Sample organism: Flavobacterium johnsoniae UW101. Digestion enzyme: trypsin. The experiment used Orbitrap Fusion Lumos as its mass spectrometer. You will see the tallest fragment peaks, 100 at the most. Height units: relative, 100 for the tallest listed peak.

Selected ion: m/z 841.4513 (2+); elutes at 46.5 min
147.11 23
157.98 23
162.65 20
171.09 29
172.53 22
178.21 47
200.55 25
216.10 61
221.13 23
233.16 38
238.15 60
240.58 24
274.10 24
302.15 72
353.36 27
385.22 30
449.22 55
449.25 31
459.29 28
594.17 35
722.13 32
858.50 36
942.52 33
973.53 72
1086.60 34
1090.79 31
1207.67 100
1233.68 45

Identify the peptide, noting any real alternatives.
[Acetyl]-MKFFIDTANLAQIK
Estimated confidence: 98%
Other candidates: none

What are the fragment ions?
y1 at 147.11 | b2 at 302.15 | b3 at 449.22 | y4 at 459.29 | y8 at 858.50 | y9 at 973.53 | y10 at 1086.60 | y11 at 1233.68

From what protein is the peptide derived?
Probable transaldolase (tal, A5FB46), residues 1 to 14.

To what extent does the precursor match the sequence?
The deviation from the calculated m/z of 841.4527 is -1.7 ppm.